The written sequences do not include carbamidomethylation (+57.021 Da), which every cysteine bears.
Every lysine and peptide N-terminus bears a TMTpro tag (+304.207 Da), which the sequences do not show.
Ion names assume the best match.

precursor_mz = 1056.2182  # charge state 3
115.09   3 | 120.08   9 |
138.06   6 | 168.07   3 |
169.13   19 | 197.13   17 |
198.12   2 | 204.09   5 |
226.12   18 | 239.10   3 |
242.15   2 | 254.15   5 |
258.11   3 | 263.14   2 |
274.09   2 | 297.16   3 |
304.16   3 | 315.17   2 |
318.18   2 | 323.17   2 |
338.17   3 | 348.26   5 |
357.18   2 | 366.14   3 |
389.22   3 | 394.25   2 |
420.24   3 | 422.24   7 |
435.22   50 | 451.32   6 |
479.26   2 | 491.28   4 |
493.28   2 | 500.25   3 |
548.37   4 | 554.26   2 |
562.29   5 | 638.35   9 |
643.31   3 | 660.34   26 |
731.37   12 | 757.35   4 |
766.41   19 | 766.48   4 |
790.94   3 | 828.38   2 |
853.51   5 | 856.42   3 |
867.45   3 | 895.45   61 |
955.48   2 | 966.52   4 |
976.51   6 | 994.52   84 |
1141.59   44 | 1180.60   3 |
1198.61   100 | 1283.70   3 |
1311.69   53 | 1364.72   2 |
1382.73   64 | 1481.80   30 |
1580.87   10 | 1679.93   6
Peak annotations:
120.08 → imm(F)
169.13 → internal PV-CO
197.13 → internal PV
198.12 → internal PQ-CO
226.12 → internal PQ
239.10 → y2
242.15 → internal GLA
254.15 → internal PVG
258.11 → internal QE
297.16 → internal APQ
304.16 → internal VFG
315.17 → internal SNI
318.18 → internal FGL
323.17 → internal PQP
338.17 → y3
357.18 → internal QEV
389.22 → internal FGLA
420.24 → b1
422.24 → internal PQPV
435.22 → y4
479.26 → internal PQPVG
491.28 → b2
638.35 → b3
643.31 → y6-NH3
660.34 → y6
731.37 → y7
766.41 → b4
867.45 → a5
895.45 → b5
966.52 → a6
976.51 → b6-H2O
994.52 → b6
1141.59 → b7
1180.60 → b8-H2O
1198.61 → b8
1283.70 → a9
1311.69 → b9
1364.72 → b10-H2O
1382.73 → b10
1481.80 → b11
1580.87 → b12
1679.93 → b13
Candidates, best first: {"DAFQEVFGLAVVVGEAGQSNIAPQPVGY": "99%"}
Intensity explained: 90% | Backbone bonds with an ion: 18 of 27 | Protein: Protein PRRC1 (Prrc1, Q3T1I4) | Termini: one end was not made by the enzyme | Order taken from the database: G14-I21, P23-Q24, G27-Y28

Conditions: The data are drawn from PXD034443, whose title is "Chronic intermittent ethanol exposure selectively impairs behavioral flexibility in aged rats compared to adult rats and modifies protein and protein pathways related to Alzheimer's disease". The material is from Rattus norvegicus. Peptides were generated by digestion with trypsin. The mass spectrometer was Q Exactive HF.